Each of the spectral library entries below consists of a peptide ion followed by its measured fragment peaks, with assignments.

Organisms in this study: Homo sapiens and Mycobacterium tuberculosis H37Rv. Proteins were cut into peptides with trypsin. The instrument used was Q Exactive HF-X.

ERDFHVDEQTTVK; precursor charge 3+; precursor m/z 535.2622
<peaks>
101.071/0.13 "immonium Q"
102.055/0.11 "a1"
110.071/0.54 "immonium H"
120.081/0.18 "immonium F"
129.102/0.83 "y1-18"
130.086/0.65 "y1-17"
136.075/0.18
147.113/0.81 "y1"
159.091/0.07
173.128/0.08
175.119/0.22
193.097/0.08
215.139/0.12
225.097/0.07
234.145/0.09
243.134/0.09
246.181/0.15 "y2"
258.145/0.14
269.124/0.07 "b2-17"
276.155/0.11
285.133/0.09 "FH internal"
299.061/0.23
320.153/0.24
321.176/0.19
329.158/1.00
329.194/0.08
343.156/0.52 "b5^2+"
373.134/0.07 "DEQ internal"
378.693/0.10
401.177/0.35 "b3"
409.219/0.07
423.223/0.08
448.277/0.09 "y4"
450.204/0.26 "b7^2+"
500.728/0.08
514.726/0.14 "b8^2+"
520.250/0.09 "y9-17^2+"
521.266/0.08
523.239/0.14
526.303/0.07
526.797/0.26
528.770/0.08 "y9^2+"
529.593/0.09
548.245/0.27 "b4"
557.219/0.07
565.257/0.13
578.753/0.30 "b9^2+"
595.264/0.24
602.302/0.08 "y10^2+"
620.271/0.36 "b10-18^2+"
626.381/0.07
629.276/0.07 "b10^2+"
648.782/0.12
661.791/0.20
662.785/0.08
670.796/0.11 "b11-18^2+"
685.304/0.58 "b5"
705.378/0.10 "y6"
784.371/0.14 "b6"
798.441/0.08
820.403/0.61 "y7"
899.399/0.07 "b7"
919.474/0.22 "y8"
1028.438/0.08 "b8"
</peaks>
Reliability: 0.98